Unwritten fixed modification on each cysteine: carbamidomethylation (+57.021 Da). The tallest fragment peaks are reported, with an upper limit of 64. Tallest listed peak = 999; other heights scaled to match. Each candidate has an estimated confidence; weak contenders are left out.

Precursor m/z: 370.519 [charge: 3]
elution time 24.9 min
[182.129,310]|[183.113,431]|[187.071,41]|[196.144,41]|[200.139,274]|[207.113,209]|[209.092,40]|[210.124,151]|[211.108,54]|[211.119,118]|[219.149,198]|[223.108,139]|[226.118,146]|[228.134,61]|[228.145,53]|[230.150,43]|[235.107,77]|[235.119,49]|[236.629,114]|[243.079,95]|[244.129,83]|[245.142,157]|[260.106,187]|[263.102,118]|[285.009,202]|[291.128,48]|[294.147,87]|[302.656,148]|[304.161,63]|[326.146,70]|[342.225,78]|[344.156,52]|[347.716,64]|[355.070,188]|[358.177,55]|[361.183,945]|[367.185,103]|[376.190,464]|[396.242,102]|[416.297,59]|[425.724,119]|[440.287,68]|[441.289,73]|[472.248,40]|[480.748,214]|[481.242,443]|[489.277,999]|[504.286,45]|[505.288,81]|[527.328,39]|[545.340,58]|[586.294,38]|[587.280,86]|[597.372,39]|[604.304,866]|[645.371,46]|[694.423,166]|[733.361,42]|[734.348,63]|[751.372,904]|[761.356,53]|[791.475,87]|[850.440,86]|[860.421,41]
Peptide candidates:
#1 MQVFDKGER, probability 99%
Molecular formula: C47H76N14O15S
Share of listed intensity explained: 65%
Protein match: Large ribosomal subunit protein mL38 (CTHT_0028920, G0S7V2)
Protein positions: 280-288
Species: Chaetomium thermophilum
Annotated peaks: 489.277 y4 | 361.183 y3 | 751.372 y6 | 604.304 y5 | 376.190 y6++ | 481.242 y8-NH3++ | 200.139 internal QV-CO | 480.748 y8-H2O++ | 260.106 b2 | 245.142 y4++ | 302.656 y5++ | 425.724 y7++ | 263.102 internal FD | 236.629 y4-NH3++ | 367.185 y6-H2O++ | 243.079 b2-NH3 | 850.440 y7 | 587.280 y5-NH3 | 244.129 internal DK | 235.107 internal FD-CO | 734.348 y6-NH3 | 304.161 y2 | 228.134 internal QV | 344.156 y3-NH3 | 733.361 y6-H2O | 187.071 internal GE | 472.248 y4-NH3 | 586.294 y5-H2O

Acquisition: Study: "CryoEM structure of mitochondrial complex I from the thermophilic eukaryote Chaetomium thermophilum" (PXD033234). Sample source (organism): Thermochaetoides thermophila. Experimental condition: material: purified mitochondrial complex I. Digestion: trypsin. Note that the data were acquired on Orbitrap Fusion Lumos with HCD fragmentation.